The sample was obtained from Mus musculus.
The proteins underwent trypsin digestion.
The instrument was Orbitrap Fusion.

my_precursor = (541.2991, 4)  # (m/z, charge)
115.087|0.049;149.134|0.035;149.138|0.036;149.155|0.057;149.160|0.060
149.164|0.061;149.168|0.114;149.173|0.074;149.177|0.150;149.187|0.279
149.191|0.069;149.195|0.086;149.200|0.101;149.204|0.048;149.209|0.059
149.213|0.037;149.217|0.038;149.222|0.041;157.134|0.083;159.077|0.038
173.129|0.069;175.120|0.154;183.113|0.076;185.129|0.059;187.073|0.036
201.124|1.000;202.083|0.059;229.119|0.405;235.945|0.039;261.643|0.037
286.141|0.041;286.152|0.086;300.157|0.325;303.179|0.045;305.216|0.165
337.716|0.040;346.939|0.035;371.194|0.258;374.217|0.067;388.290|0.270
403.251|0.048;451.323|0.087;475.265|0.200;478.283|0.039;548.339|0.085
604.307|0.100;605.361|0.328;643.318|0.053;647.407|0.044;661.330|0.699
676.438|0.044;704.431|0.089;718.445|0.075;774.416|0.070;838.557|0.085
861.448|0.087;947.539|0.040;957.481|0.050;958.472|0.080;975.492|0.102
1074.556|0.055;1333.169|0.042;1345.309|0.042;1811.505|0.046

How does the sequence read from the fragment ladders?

The uncharged mass of the precursor at m/z 541.2991 (4+) is 2161.167 Da.

y series, read from the C-terminus, starting from water plus a proton (19.018):
y1 175.120: +156.102 = R
y2 303.179: +128.059 = Q
y3 374.217: +71.038 = A
y4 475.265: +101.048 = T
y5 604.307: +129.042 = E
y6 661.330: +57.023 = G
y7 774.416: +113.086 = L/I
y8 861.448: +87.032 = S
y9 975.492: +114.044 = N
y10 1074.556: +99.064 = V
Going from the last y ion to the whole peptide (MH+): 1087.62 = a gap that this step does not resolve

Stepping through the b ions from the N-terminus, beginning from a proton (1.007):
b2 229.119: +228.112 = a gap consistent with D + L/I, or E + V, or M + P
b3 300.157: +71.038 = A
b4 371.194: +71.037 = A

Given the precursor mass, the b ion at 371.194 and the y ion at 1074.556 break bonds that are 717.43 apart: a gap that this step does not resolve

From these steps alone: [228.112]AA[717.43]VNSLGETAQR. Leu and Ile weigh the same, so both are written L.

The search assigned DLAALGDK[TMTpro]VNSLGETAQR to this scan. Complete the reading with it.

228.112 = DL (calculated 228.111)
717.43 = LGDK[TMTpro] (calculated 717.435)
Total: 2161.166 Da calculated, 2161.167 Da from the precursor.

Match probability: 99%
Peaks accounted for:
y1 175.12
y2 303.18
y3 374.22
y4 475.27
y5 604.31
y6 661.33
y7 774.42
y8 861.45
y9 975.49
y10 1074.56
b2 229.12
b3 300.16
b4 371.19
y2-NH3 286.15
y6-H2O 643.32
y9-H2O 957.48
y9-NH3 958.47
a2 201.12
LA-CO internal 157.13
GE-CO internal 159.08
LA internal 185.13
GE internal 187.07
NS internal 202.08
LGD internal 286.14
DK[TMTpro] internal 548.34
GDK[TMTpro] internal 605.36
DK[TMTpro]V internal 647.41
GDK[TMTpro]V internal 704.43
LGDK[TMTpro] internal 718.45
cleaved tag 305.22